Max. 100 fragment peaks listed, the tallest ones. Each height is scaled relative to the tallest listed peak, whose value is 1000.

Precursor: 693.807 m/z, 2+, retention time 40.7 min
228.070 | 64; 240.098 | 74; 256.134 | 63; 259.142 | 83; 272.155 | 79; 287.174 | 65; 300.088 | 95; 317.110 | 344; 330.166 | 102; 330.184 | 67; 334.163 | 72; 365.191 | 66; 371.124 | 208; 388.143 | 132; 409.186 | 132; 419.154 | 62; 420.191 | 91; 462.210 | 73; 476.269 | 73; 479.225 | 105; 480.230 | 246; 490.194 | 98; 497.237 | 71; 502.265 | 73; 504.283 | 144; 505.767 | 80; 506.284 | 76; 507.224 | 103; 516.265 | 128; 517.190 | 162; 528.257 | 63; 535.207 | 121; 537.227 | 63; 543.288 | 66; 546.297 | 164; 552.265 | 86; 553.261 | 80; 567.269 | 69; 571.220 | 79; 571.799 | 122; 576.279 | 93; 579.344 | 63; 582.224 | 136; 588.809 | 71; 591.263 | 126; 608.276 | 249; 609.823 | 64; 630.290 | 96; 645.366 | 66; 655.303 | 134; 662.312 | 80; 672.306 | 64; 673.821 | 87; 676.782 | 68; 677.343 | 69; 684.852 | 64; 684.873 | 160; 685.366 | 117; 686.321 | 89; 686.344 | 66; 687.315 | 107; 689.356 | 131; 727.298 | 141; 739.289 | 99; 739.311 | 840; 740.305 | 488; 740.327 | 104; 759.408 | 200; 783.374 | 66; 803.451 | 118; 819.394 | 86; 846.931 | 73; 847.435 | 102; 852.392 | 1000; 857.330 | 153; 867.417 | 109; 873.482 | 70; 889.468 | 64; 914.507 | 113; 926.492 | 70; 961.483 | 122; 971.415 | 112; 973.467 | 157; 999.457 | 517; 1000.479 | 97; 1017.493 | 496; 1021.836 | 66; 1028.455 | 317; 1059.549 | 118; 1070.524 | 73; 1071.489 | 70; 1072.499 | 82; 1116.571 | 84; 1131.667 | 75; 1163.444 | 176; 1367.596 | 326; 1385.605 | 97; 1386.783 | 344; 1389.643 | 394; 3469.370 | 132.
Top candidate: SNDAFIMEAC(cam)TK
ID confidence: secure
Alternatives: -
Modified residues: carbamidomethylation on C10
Theoretical neutral mass: 1385.5955 Da
Bond coverage: 6 of 11
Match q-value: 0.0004
Neutral mass: 1385.599 Da
Peaks accounted for:
- 300.088: b3-NH3
- 317.110: b3
- 371.124: b4-NH3
- 388.143: b4
- 462.210: y4-NH3
- 479.225: y4
- 535.207: b5
- 608.276: y5
- 630.290: b6-H2O
- 739.311: y6
- 852.392: y7
- 999.457: y8

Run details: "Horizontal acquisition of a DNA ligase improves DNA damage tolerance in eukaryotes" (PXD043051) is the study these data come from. The sample analysed here came from Adineta vaga. Experimental condition: material: whole animal soluble protein extract. Cleaved with trypsin. Instrument = timsTOF Pro.